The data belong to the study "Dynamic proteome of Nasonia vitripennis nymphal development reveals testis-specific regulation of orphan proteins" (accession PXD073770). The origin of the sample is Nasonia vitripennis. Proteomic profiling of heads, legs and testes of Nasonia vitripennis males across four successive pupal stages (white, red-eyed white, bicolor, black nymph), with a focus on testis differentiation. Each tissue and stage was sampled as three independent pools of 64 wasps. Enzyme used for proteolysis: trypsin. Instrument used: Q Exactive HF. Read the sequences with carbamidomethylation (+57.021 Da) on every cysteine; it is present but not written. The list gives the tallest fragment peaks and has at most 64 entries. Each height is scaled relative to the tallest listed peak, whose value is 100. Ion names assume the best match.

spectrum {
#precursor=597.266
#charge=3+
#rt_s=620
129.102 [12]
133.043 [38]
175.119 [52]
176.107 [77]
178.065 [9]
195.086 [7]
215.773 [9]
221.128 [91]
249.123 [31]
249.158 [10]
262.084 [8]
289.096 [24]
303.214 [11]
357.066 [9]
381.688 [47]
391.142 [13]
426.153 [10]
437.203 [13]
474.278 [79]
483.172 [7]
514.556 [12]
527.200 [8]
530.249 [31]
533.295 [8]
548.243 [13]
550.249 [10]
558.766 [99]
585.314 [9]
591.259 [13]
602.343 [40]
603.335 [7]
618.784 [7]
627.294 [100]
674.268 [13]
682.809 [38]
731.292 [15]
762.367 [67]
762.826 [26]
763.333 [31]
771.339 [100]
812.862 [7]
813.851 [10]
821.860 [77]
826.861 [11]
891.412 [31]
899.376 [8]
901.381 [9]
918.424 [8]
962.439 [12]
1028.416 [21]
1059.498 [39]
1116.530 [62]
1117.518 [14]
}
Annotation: 175.12 -> y1; 303.21 -> y2; 474.28 -> y4; 602.34 -> y5; 762.37 -> y6; 381.69 -> y6++; 891.41 -> y7; 962.44 -> y8; 1059.50 -> y9; 530.25 -> y9++; 1116.53 -> y10; 558.77 -> y10++; 627.29 -> y11++; 771.34 -> y13++; 821.86 -> y14++; 548.24 -> y14+++; 249.12 -> b2; 674.27 -> b5; 731.29 -> b6; 899.38 -> b8; 1028.42 -> b9; 585.31 -> y5-NH3; 437.20 -> y7-H2O++; 550.25 -> y10-NH3++; 618.78 -> y11-NH3++; 682.81 -> y12-NH3++; 762.83 -> y13-NH3++; 812.86 -> y14-H2O++; 391.14 -> b3-H2O; 221.13 -> a2; 591.26 -> p-H2O+++; 195.09 -> int HG; 262.08 -> int TC; 289.10 -> int CQ; 426.15 -> int CQH; 527.20 -> int TCQH; 133.04 -> immonium C(cam); 763.33 -> y13-NH3++ isotope
Rank 1: FTCQHGPAECQGNKR (0.99)
Molecular formula: C72H112N26O24S2
Share of listed intensity explained: 86%
Cleavages seen: 12 of 14
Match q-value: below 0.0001
Species: Nasonia vitripennis
Observed mass: 1788.776 Da
Order taken from the database: C3-Q4, G12-N13